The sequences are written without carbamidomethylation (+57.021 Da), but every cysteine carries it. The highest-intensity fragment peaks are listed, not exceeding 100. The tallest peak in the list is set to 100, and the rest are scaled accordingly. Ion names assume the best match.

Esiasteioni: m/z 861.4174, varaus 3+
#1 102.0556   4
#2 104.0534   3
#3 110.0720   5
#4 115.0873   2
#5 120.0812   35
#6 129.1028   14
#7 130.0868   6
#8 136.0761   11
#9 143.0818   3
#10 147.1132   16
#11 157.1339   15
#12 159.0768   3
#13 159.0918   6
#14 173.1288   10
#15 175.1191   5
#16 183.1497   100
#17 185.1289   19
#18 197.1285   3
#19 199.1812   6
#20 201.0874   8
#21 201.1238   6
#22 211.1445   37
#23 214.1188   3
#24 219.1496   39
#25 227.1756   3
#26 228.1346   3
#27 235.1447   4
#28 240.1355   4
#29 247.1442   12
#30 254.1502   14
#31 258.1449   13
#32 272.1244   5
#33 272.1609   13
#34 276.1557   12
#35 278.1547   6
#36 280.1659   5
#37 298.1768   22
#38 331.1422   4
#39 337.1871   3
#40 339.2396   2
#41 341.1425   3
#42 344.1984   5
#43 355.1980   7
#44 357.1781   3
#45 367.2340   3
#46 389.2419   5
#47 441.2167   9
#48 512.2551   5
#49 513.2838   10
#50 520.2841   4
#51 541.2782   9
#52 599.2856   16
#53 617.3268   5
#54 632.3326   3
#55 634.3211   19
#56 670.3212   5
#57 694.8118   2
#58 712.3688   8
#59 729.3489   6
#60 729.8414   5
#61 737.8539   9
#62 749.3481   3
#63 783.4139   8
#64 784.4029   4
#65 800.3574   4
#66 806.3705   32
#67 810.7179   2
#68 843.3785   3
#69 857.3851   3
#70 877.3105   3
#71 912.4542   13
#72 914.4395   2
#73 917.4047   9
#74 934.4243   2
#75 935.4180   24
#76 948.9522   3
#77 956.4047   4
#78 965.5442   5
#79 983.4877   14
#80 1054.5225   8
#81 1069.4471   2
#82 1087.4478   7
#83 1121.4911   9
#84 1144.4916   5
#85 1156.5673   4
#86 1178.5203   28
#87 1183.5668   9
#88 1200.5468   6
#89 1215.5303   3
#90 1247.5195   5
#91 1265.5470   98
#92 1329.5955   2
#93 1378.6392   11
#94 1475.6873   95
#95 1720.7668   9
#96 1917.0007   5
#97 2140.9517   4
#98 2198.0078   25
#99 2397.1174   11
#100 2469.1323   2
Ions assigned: 147.1132 y1, 278.1547 y2, 441.2167 y3, 512.2551 y4, 599.2856 y5, 712.3688 y6, 783.4139 y7, 912.4542 y8, 983.4877 y9, 1054.5225 y10, 1183.5668 y11, 948.9522 y18^2+, 2198.0078 y21, 185.1289 b2, 272.1609 b3, 129.1028 y1-H2O, 130.0868 y1-NH3, 254.1502 b3-H2O, 367.2340 b4-H2O, 157.1339 a2, 240.1355 int. SIG-H2O, 258.1449 int. SIG, 272.1244 int. AEA, 102.0556 Imm-E, 104.0534 Imm-M, 136.0761 Imm-Y
First choice: LASIGEDNREVGSAEAAEALSAYMK [0.99]
Modified residues: none | Formula: C108H176N30O41S | Mass error: -1.0 ppm | Backbone bonds with an ion: 15 of 24 | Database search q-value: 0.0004 | Source protein: Soluble N-ethylmaleimide sensitive factor (NSF) attachment protein, putative (TB927.1.3110, Q4GYR2) | Protein positions: 196-220 | Stretches of unproven order: L1-A2, G5-D7, N8-A14

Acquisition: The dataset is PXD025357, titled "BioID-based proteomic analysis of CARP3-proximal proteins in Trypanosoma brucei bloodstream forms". The origin of the sample is Trypanosoma brucei. Recorded for this sample: material: cells; time: bloodstream form. For digestion, trypsin was used. Note that the instrument was Q Exactive. Fragments with a clear isotope pattern were recalculated as singly charged ions.